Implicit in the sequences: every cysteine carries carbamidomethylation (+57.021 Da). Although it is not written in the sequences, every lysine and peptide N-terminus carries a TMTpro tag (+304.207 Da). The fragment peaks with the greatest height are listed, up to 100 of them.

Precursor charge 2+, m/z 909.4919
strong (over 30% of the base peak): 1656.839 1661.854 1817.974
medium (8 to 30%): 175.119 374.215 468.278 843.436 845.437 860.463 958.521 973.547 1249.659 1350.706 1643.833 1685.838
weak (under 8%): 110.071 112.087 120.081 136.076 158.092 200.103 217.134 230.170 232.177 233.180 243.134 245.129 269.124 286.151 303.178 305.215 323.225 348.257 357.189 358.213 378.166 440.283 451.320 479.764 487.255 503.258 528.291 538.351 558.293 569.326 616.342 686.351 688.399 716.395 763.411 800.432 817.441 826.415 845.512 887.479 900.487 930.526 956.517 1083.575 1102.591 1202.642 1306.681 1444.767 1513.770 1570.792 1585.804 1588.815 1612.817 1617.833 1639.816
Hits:
* YTFEIPFLEAQR, 99%
Modified residues: only the fixed ones; Chemical formula: C80[13C]7H129N17[15N]2O23; Calculated monoisotopic mass: 1816.9684 Da; Precursor mass error: +0.5 ppm; Explained intensity: 55%; Bonds covered: 11 of 11; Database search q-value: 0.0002; Protein: Synaptotagmin-17 (Syt17, Q62807); Neutral mass: 1816.969 Da; Residues the ladder does not order: none
Identified fragments:
  112.087 Imm-R-NH3
  120.081 Imm-F
  136.076 Imm-Y
  158.092 y1-NH3
  175.119 y1
  286.151 y2-NH3
  303.178 y2
  305.215 tag ion
  357.189 y3-NH3
  358.213 internal IPF
  374.215 y3
  378.166 internal TFE
  440.283 a1
  468.278 b1
  487.255 internal FEIP
  503.258 y4
  558.293 internal PFLEA
  569.326 b2
  616.342 y5
  686.351 internal PFLEAQ
  688.399 a3
  716.395 b3
  763.411 y6
  817.441 a4
  843.436 y7-NH3
  845.437 b4
  860.463 y7
  900.487 parent-H2O²⁺
  930.526 a5
  956.517 y8-NH3
  958.521 b5
  973.547 y8
  1102.591 y9
  1202.642 b7
  1249.659 y10
  1350.706 y11
  1444.767 b9
  1817.974 parent

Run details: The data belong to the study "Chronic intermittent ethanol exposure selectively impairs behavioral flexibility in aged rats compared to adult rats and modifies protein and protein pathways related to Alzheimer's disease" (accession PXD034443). Organism: Rattus norvegicus. Sample details: material: hippocampus; time: young adult (8 weeks old at start); tmt mix: ethanol gavage and water gavage rats; fraction: 9. Proteolysis: trypsin. Tandem mass spectra were obtained on Q Exactive HF.